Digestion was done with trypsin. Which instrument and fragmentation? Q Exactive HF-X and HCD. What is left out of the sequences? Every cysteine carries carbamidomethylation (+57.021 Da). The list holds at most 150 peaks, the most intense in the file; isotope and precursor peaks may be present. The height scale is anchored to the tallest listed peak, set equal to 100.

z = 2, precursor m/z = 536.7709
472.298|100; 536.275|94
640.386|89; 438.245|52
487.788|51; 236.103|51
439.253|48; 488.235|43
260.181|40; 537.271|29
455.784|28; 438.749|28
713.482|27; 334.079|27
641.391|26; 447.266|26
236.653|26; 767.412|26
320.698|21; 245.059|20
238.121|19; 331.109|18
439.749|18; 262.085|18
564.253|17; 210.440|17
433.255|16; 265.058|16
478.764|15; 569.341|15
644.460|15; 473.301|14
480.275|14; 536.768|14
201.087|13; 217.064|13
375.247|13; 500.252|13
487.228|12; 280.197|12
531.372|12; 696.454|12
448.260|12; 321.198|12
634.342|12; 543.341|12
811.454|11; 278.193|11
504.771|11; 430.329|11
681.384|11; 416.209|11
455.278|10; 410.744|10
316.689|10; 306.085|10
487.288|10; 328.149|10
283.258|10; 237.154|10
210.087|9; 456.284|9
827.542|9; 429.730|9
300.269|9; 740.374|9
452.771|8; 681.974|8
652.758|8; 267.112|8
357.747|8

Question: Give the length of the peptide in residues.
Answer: Peptide length = 8 residues.

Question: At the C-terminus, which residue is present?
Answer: K, lysine.

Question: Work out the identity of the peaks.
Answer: y2 +K(+4.03)K(+4.03) 283.26 | y3 +F 430.33 | y4 +T 531.37 | y5 +L 644.46 | y6 +S(+79.97) 811.45 | b2 +M(+15.99)N 262.09 | y6-H3PO4 713.48 | b2-NH3 245.06 | b3-H3PO4 331.11 | prec-H3PO4++ 487.79 | prec-CH4SO++ 504.77 | prec++ 536.77

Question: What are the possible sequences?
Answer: M(+15.99)NS(+79.97)LTFK(+4.03)K(+4.03)
Match confidence: 0.99

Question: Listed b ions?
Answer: b2.

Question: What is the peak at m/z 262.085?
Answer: You are looking at b2 at m/z 262.085, which corresponds to the first 2 residues (MN), charge 1+.